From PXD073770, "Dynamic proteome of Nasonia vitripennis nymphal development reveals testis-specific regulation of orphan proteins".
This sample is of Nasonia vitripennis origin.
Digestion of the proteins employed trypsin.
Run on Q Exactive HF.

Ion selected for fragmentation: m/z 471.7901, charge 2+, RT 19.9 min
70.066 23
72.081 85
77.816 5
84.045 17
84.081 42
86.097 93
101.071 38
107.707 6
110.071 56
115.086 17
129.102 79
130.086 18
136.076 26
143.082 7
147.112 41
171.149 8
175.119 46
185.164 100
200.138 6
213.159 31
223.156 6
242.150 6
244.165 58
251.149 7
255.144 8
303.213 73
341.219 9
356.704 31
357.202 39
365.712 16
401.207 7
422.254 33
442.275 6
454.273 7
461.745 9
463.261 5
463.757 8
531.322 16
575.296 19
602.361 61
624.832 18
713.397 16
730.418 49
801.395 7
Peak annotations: {"185.164": "a2", "86.097": "L/I immonium", "72.081": "V immonium", "303.213": "y2", "602.361": "y5", "730.418": "y6", "175.119": "y1", "84.081": "K-NH3 immonium", "357.202": "y6-NH3++", "101.071": "Q immonium", "422.254": "y7++", "356.704": "y6-H2O++", "213.159": "b2", "84.045": "Q-NH3 immonium", "365.712": "y6++", "713.397": "y6-NH3", "531.322": "y4", "341.219": "b3", "242.150": "internal-LQ"}
Proposed peptides:
1) VLQALDKR - 99%
Mods: none; Chemical formula: C41H75N13O12; Calculated monoisotopic mass: 941.5658 Da; Precursor error: -0.2 ppm; Share of listed intensity explained: 64%; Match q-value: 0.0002; Species: Nasonia vitripennis